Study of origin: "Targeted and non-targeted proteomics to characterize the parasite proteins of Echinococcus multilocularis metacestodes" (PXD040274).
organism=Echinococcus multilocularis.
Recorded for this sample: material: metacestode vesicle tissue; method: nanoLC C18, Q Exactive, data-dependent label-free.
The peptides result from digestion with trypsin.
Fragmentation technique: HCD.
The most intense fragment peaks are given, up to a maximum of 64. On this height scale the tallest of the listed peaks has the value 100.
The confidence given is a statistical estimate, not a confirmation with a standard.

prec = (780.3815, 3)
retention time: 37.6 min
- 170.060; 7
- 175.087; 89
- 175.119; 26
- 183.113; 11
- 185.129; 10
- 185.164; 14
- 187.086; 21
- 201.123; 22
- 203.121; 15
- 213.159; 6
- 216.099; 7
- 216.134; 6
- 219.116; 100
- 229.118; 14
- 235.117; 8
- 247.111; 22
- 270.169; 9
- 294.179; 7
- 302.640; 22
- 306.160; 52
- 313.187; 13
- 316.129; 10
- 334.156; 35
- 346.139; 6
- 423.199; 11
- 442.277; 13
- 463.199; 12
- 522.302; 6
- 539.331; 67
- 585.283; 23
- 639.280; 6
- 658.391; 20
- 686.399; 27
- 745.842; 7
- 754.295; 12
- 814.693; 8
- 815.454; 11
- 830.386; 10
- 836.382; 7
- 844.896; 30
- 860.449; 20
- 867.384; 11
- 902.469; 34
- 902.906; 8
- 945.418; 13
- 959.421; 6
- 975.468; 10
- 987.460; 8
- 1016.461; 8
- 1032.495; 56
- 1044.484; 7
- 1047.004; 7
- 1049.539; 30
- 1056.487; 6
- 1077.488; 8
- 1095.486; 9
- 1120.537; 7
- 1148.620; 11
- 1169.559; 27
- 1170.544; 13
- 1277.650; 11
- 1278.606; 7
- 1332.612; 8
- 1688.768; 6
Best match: M(+15.99)VPSKPM(+15.99)C(+57.02)VEVFSEFPPLGR (0.99)
Modifications: oxidation on M1, oxidation on M7 and carbamidomethylation on C8; Chemical formula: C104H163N25O30S3; Theoretical neutral mass: 2338.1160 Da; Share of listed intensity explained: 34%; Precursor neutral mass: 2338.123 Da
Fragment matches: 175.119: y1, 183.113: b2-CH4SO, 219.116: a2, 247.111: b2, 270.169: y5²⁺, 313.187: internal PSK, 442.277: y4, 522.302: y5-NH3, 539.331: y5, 686.399: y6, 902.469: y8, 1047.004: y18²⁺, 1049.539: y9, 1148.620: y10, 1277.650: y11